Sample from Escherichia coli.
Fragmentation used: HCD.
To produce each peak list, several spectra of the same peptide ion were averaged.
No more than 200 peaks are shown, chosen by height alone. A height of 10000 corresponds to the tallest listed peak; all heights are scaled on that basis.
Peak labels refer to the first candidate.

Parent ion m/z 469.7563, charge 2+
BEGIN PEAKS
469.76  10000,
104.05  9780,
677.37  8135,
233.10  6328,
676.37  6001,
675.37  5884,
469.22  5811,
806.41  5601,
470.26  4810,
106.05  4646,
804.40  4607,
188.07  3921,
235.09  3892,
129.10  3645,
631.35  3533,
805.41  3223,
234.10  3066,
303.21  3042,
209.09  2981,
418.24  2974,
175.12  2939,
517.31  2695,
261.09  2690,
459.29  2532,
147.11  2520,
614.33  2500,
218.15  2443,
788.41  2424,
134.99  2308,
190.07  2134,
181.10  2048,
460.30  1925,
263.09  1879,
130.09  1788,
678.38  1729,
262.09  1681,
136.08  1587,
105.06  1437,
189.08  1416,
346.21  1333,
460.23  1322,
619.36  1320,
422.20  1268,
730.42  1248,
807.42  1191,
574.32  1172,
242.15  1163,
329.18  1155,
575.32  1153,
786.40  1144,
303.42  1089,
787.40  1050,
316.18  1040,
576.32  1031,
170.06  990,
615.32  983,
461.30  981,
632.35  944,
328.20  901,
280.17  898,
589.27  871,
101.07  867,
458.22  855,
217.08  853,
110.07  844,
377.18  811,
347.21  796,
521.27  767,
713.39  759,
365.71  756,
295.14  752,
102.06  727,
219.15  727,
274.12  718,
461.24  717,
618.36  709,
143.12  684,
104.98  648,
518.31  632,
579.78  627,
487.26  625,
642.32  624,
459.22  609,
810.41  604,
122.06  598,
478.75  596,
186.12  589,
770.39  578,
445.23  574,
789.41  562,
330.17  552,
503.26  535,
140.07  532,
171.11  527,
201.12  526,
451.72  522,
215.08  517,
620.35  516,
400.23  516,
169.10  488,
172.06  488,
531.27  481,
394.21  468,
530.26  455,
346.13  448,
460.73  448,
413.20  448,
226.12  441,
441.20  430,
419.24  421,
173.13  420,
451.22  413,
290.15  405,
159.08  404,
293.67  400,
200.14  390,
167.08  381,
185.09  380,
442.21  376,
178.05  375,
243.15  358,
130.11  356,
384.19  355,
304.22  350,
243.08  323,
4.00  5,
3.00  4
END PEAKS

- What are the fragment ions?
  y1 at 147.11; y2 at 303.21; y3 at 418.24; y4 at 517.31; y5 at 631.35; y5++ at 316.18; y6 at 730.42; y6++ at 365.71; b2 at 209.09; b4 at 422.20; b5 at 521.27; y1-H2O at 129.10; y1-NH3 at 130.09; y3-H2O at 400.23; y5-NH3 at 614.33; y6-NH3 at 713.39; b5-H2O at 503.26; a2 at 181.10; a3 at 280.17; a4 at 394.21; parent++ at 469.76; y1-H2O 13C at 130.11; y2 13C at 304.22; y3 13C at 419.24; parent++ 13C at 470.26; y4 13C at 518.31; y5 13C at 632.35

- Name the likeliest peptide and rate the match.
  Q(-17.03)PVNVDRK (very high)

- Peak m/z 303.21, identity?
  At m/z 303.21: y2, corresponding to the last 2 residues (RK), charge 1+.

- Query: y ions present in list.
  y1, y2, y3, y4, y5 and y6.

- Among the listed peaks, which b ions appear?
  b2, b4 and b5.